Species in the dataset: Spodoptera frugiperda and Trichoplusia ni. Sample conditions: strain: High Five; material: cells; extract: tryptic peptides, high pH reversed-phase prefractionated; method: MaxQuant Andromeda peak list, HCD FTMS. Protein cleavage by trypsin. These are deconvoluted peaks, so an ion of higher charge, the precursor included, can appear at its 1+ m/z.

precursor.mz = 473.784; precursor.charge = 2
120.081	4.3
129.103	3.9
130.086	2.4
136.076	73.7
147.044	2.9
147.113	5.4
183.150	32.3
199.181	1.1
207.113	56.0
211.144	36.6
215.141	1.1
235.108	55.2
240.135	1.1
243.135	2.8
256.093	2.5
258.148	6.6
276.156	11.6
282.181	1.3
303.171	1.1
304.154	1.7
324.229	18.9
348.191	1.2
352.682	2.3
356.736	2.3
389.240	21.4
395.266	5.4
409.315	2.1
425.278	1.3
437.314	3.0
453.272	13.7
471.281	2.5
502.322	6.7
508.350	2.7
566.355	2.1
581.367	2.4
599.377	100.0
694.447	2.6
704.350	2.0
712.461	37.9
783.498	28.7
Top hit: YALPLIEK [secure]
Modifications: none
Formula: C46H75N9O12
Cleavages seen: 7 of 7
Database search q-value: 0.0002
Protein match: NADH-cytochrome b5 reductase (LOC113508463, A0A7E5X2B7)
Residues: 63-70
Precursor neutral mass: 945.553 Da
Order taken from the database: none
Peak labels:
129.103 → y1-H2O
130.086 → y1-NH3
136.076 → immonium Y
147.113 → y1
183.150 → internal-LP-CO
207.113 → a2
211.144 → internal-LP
215.141 → internal-IE-CO
235.108 → b2
243.135 → internal-IE
258.148 → y2-H2O
276.156 → y2
282.181 → internal-ALP
324.229 → internal-LPL
348.191 → b3
356.736 → y6 2+
389.240 → y3
395.266 → internal-ALPL
437.314 → internal-LPLI
453.272 → internal-PLIE
502.322 → y4
581.367 → y5-H2O
599.377 → y5
694.447 → y6-H2O
712.461 → y6
783.498 → y7